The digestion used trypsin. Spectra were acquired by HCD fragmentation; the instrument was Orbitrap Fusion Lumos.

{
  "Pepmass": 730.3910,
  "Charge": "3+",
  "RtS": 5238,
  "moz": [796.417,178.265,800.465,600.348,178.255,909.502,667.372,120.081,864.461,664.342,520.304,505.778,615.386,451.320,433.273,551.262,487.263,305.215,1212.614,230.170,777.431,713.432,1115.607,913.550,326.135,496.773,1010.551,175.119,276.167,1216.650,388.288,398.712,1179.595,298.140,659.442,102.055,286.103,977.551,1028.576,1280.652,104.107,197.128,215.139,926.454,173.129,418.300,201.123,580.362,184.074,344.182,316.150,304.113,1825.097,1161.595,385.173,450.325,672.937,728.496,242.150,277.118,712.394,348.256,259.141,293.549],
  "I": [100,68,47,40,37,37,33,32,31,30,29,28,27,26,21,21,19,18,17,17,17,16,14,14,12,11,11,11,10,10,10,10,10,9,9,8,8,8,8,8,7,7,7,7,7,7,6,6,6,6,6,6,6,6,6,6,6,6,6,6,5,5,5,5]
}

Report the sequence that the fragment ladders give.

Neutral precursor mass: 2188.151 Da, from m/z 730.3910 at charge 3+.

y series read C-terminus first; origin at water plus a proton (19.018):
y1 175.119: +156.101 = R
y2 276.167: +101.048 = T
y4 551.262: +275.095 = a gap that may be M(+15.99) + Q (this step gives no order)
y5 664.342: +113.080 = L/I
y6 777.431: +113.089 = L/I
y7 864.461: +87.030 = S
y8 977.551: +113.090 = L/I
y10 1179.595: +202.044 = a gap that may be D + S (this step gives no order)
y11 1280.652: +101.057 = T
Last y ion to MH+: 908.51 = an unread stretch

Take a proton (1.007) as the start and read the b series from the N-terminus:
b1 433.273: +432.266 = Q with the terminal +304.21
b2 520.304: +87.031 = S
b3 667.372: +147.068 = F
b4 796.417: +129.045 = E
b5 909.502: +113.085 = L/I
b6 1010.551: +101.049 = T
b8 1212.614: +202.063 = a gap that may be A + M, or D + S (this step gives no order)

Together the steps give [TMTpro]-QSFELT(202.063 Da)LSLL(275.095 Da)TR, with each open stretch written as its mass. L = Leu or Ile.

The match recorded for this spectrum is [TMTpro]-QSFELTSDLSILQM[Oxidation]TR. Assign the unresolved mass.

The gap of 202.063 is SD, calculated 202.059.
The gap of 275.095 is QM[Oxidation], calculated 275.094.
The whole peptide comes to 2188.137 Da, against 2188.151 measured.

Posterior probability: 99%
Ions assigned: 796.417 [b4], 800.465 [y7-CH4SO], 600.348 [y5-CH4SO], 909.502 [b5], 667.372 [b3], 120.081 [imm. F], 864.461 [y7], 664.342 [y5], 520.304 [b2], 433.273 [b1], 551.262 [y4], 487.263 [y4-CH4SO], 305.215 [cleaved tag], 1212.614 [b8], 777.431 [y6], 713.432 [y6-CH4SO], 1115.607 [y10-CH4SO], 913.550 [y8-CH4SO], 1010.551 [b6], 175.119 [y1], 276.167 [y2], 1216.650 [y11-CH4SO], 1179.595 [y10], 298.140 [internal-SDL-H2O], 102.055 [imm. E], 286.103 [internal-TSD-H2O], 977.551 [y8], 1028.576 [y9-CH4SO], 1280.652 [y11], 197.128 [internal-LT-H2O], 215.139 [internal-LT], 173.129 [internal-LS-CO], 201.123 [internal-LS], 344.182 [internal-ELT], 316.150 [internal-SDL], 304.113 [internal-TSD], 1161.595 [y10-H2O], 242.150 [internal-LQ], 277.118 [internal-FE], 259.141 [y2-NH3]